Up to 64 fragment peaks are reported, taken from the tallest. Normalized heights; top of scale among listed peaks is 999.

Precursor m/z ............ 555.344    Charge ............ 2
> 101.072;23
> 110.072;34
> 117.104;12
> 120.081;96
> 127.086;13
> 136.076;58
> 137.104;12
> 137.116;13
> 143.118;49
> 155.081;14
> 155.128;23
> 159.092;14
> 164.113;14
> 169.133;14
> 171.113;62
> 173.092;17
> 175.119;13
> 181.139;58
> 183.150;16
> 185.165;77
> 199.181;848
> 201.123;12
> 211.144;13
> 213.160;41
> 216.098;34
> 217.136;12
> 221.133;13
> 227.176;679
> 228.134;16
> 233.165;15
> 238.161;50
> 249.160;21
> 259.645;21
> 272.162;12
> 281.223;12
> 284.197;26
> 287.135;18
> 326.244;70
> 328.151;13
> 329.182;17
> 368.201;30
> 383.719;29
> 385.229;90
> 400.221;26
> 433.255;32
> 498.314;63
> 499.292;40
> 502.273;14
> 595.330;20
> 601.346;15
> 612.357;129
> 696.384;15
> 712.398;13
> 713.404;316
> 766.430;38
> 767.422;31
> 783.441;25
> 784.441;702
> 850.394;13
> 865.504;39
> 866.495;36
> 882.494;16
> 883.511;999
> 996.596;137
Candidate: ILVATNLFGR[Label:13C(6)] (near certain)
PTMs: a heavy SILAC label on R10
Matched intensity: 90%
Bonds covered: 9 of 9
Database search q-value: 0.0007
Precursor neutral mass: 1108.673 Da
Stretches of unproven order: none
Fragment annotation: 883.51 y8, 199.18 a2, 784.44 y7, 227.18 b2, 713.40 y6, 996.60 y9, 612.36 y5, 120.08 Imm-F, 385.23 y3, 185.17 LV-CO internal, 326.24 b3, 498.31 y4, 171.11 VA internal, 181.14 y1, 238.16 y2, 143.12 VA-CO internal, 213.16 LV internal, 865.50 y8-H2O, 766.43 y7-H2O, 216.10 TN internal, 433.26 y8-H2O++, 767.42 y7-NH3, 368.20 y3-NH3, 383.72 y7-H2O++, 284.20 LVA internal, 400.22 ATNL internal, 595.33 y5-NH3, 287.14 ATN internal, 173.09 AT internal, 329.18 TNL internal, 228.13 NL internal, 696.38 y6-NH3, 155.08 AT-H2O internal, 164.11 y1-NH3, 221.13 y2-NH3, 272.16 VAT internal

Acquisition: Taxonomy: Homo sapiens. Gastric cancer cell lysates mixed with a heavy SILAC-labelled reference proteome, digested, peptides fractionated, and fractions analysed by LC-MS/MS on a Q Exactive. Sample conditions: strain: SNU-1; material: cells; health: stomach cancer; fraction: fraction 7. The proteins underwent trypsin digestion. Instrument = Q Exactive; fragmentation = HCD.